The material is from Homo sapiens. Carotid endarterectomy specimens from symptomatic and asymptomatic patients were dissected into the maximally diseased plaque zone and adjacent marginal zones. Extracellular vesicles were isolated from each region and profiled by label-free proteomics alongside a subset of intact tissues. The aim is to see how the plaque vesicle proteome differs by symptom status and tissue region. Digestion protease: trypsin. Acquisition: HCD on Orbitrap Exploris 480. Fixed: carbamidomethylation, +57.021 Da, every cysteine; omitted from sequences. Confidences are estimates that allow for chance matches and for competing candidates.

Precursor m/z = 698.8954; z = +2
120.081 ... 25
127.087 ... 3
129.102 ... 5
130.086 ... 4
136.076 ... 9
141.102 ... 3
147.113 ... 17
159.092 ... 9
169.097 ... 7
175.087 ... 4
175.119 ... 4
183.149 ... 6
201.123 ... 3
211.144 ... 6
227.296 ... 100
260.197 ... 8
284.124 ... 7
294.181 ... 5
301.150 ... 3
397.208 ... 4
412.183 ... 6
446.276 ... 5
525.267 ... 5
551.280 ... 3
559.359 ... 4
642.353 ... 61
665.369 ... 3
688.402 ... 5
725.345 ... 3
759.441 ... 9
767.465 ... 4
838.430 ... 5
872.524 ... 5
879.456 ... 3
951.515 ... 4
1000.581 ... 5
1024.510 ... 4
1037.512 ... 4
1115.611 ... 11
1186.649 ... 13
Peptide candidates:
1. IPAN[+0.9840]QLAELWLK	99%
Modified residues: deamidation on N4
Theoretical neutral mass: 1395.7762 Da
Backbone bonds with an ion: 11 of 11
Precursor neutral mass: 1395.776 Da
Fragment matches: 129.102 -> y1-H2O+ | 130.086 -> y1-NH3+ | 141.102 -> int(PA-CO) | 147.113 -> y1+ | 159.092 -> immonium W | 169.097 -> int(PA) | 183.149 -> a2+ | 211.144 -> b2+ | 260.197 -> y2+ | 284.124 -> int(PAN[+0.9840]) | 397.208 -> b4+ | 412.183 -> int(PAN[+0.9840]Q) | 446.276 -> y3+ | 525.267 -> b5+ | 559.359 -> y4+ | 642.353 -> y11++ | 688.402 -> y5+ | 759.441 -> y6+ | 838.430 -> b8+ | 872.524 -> y7+ | 951.515 -> b9+ | 1000.581 -> y8+ | 1115.611 -> y9+ | 1186.649 -> y10+